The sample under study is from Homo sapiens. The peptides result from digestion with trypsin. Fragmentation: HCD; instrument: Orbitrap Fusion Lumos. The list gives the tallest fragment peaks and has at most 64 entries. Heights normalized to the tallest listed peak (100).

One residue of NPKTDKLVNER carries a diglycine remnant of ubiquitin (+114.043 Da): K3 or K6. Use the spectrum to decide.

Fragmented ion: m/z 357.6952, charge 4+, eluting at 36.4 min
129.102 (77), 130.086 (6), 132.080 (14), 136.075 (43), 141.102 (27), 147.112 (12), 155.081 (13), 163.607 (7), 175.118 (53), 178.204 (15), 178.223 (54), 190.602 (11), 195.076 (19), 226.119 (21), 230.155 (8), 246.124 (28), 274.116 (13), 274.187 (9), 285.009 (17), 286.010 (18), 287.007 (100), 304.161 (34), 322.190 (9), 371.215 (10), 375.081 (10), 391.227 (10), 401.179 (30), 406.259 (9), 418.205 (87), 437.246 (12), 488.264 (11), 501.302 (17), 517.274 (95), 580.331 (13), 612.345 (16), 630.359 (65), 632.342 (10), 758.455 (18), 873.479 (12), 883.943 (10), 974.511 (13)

Modification site K3, peptide NPK[GG]TDKLVNER. A fit to y7++ at 437.246, y6 at 758.455 and y7 at 873.479 is obtained with K3 and not with K6.

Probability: 98%
Peaks accounted for:
ion	m/z
y4	517.274
y3	418.205
y5	630.359
y1	175.118
y2	304.161
y3-NH3	401.179
b2-NH3	195.076
y6	758.455
y5-H2O	612.345
y7++	437.246
y7	873.479
y6-NH3++	371.215